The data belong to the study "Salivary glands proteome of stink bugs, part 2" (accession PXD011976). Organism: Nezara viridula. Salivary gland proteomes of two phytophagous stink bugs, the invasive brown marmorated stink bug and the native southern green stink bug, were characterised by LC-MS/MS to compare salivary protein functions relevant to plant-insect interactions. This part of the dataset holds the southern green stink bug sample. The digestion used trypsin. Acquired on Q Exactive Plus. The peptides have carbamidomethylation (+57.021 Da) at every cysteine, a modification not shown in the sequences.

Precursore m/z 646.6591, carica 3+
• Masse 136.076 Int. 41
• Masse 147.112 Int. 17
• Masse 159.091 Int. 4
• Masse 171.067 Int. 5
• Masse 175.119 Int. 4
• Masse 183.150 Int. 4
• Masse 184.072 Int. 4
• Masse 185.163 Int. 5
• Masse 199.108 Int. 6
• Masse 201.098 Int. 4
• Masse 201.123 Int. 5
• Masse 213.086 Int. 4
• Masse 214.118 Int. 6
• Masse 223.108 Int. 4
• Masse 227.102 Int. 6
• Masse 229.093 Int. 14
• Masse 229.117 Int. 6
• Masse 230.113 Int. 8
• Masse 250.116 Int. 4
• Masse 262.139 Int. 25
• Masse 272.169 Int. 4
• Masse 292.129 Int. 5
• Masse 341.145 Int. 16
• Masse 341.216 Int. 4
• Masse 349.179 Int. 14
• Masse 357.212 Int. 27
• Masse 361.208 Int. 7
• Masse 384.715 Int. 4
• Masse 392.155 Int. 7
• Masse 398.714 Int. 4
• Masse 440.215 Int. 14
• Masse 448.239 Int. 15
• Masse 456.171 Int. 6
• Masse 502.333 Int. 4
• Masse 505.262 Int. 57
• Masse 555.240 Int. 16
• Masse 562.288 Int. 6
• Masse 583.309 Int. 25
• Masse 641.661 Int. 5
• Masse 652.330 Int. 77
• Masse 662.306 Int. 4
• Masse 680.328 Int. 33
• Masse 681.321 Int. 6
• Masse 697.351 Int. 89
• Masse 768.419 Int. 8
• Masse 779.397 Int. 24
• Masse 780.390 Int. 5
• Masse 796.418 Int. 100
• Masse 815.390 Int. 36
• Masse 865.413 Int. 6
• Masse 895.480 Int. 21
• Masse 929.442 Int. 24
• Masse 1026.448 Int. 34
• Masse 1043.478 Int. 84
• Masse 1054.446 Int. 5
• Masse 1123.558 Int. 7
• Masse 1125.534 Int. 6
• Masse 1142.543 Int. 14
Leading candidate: KIDPENVVNNYFGSVDK
Confidence in the match: 99%
Could also be: -
Molecular formula: C86H132N22O29 | Precursor mass error: +1.2 ppm | Bonds covered: 13 of 16 | Order not fixed by the main ion series: K1-D3, P4-E5
Fragment assignments:
796.418: b7
697.351: b6
1043.478: y9
652.330: y6
505.262: y5
136.076: imm. Y
815.390: y7
1026.448: y9-NH3
680.328: b6-NH3
357.212: b3
583.309: b5
262.139: y2
929.442: y8
779.397: b7-NH3
895.480: b8
147.112: y1
341.145: int PEN
448.239: y4
440.215: int PENV
229.093: int NN
349.179: b6++
1142.543: y10
768.419: a7
361.208: y3
392.155: int NNY
456.171: int DPEN
229.117: int ID
214.118: int NV
227.102: int PE
199.108: int PE-CO
562.288: b10++
201.123: int ID-CO
292.129: int FGS
213.086: int DP
398.714: b7++
201.098: int NN-CO